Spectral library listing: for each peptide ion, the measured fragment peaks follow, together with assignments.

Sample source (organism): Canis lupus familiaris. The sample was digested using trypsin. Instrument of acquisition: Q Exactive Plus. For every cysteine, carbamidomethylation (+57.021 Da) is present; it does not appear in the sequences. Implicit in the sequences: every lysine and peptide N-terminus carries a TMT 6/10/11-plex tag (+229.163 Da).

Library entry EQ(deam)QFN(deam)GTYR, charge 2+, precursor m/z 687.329
  101.071,9 immonium Q
  102.055,8 immonium E
  110.071,31
  112.087,10 immonium R-NH3
  115.087,11
  116.070,9
  120.081,34 immonium F
  133.043,9
  134.026,8
  136.076,69 immonium Y
  158.092,21 y1-NH3
  175.119,76 y1
  188.158,11
  206.091,8
  230.170,100 whole tag
  237.122,7
  240.096,9
  321.156,22 y2-NH3
  331.218,17 a1
  338.180,8 y2
  359.211,25 b1
  376.275,23
  460.256,9 a2
  488.257,24 b2
  496.251,99 y4
  519.786,8
  530.345,10
  588.317,9 a3
  616.311,22 b3
  678.324,11 precursor-H2O^2+
  763.378,8 b4
  878.405,44 b5
  935.421,11 b6
  1015.436,11 y8
  1036.486,13 b7
  1199.493,7
  1215.527,19
  1216.524,34
  1218.544,19
  1219.531,13
Confidence: 95%